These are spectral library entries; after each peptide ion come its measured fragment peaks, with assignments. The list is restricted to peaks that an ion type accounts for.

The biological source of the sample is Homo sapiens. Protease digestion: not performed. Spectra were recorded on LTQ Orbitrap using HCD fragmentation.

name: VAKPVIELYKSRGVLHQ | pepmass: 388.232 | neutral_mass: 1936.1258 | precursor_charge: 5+
idx,m/z (Th),int,label
1,110.07,985,imm H
2,130.05,923,y1-NH3
3,136.08,855,imm Y
4,147.08,999,y1
5,284.13,880,y2
6,310.21,260,internal PVI
7,439.25,323,internal PVIE
8,462.77,304,y8^2
9,544.30,349,y9^2
10,592.33,487,y10-NH3^2
11,600.84,506,y10^2
12,665.36,397,y11^2
13,665.87,402,y11^2 M+1
14,721.91,654,y12^2
15,722.41,675,y12^2 M+1
16,796.44,383,y7
17,924.54,449,y8
18,1087.60,431,y9
//
Conf.: 0.99

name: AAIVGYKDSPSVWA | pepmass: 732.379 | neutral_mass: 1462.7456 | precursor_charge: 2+
idx,m/z (Th),int,label
1,115.09,62,a2
2,136.08,359,imm Y
3,143.08,54,b2
4,159.09,999,imm W
5,256.16,265,b3
6,276.13,344,y2
7,412.25,55,b5
8,818.44,83,b8
9,905.47,107,b9
10,1071.54,150,b11-H2O
11,1089.55,77,b11
12,1109.52,78,y10
13,1160.62,44,a12
14,1170.61,76,b12-H2O
15,1188.62,128,b12
//
Conf.: 0.99

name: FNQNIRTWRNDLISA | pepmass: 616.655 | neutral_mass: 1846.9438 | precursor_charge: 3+
idx,m/z (Th),int,label
1,120.08,668,imm F
2,159.08,73,y2-H2O
3,159.09,89,imm W
4,173.13,32,internal IS-CO
5,177.09,351,y2
6,201.12,52,internal IS
7,245.09,31,b2-NH3
8,262.12,53,b2
9,714.84,206,b11-NH3^2
10,723.35,999,b11^2
11,729.89,55,y12^2
12,771.38,84,b12-NH3^2
13,779.90,425,b12^2
14,785.41,43,y13-NH3^2
15,793.92,157,y13^2
16,827.92,34,b13-NH3^2
17,828.42,43,b13-NH3^2 M+1
18,836.44,157,b13^2
19,850.94,191,y14^2
20,870.94,34,b14-H2O^2
21,871.45,46,b14-NH3^2
22,879.95,37,b14^2
//
Conf.: 0.99

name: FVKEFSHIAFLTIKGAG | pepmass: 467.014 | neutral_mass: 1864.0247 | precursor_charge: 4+
idx,m/z (Th),int,label
1,110.07,102,imm H
2,120.08,999,imm F
3,219.15,479,a2
4,242.19,68,internal IK
5,247.14,175,b2
6,332.19,518,y4
7,429.22,87,b7-H2O^2
8,438.22,416,b7^2
9,445.28,317,y5
10,494.77,178,b8^2
11,504.28,68,b4
12,530.28,296,b9^2
13,546.32,276,y6
14,738.38,146,b6
15,875.44,182,b7
//
Conf.: 0.99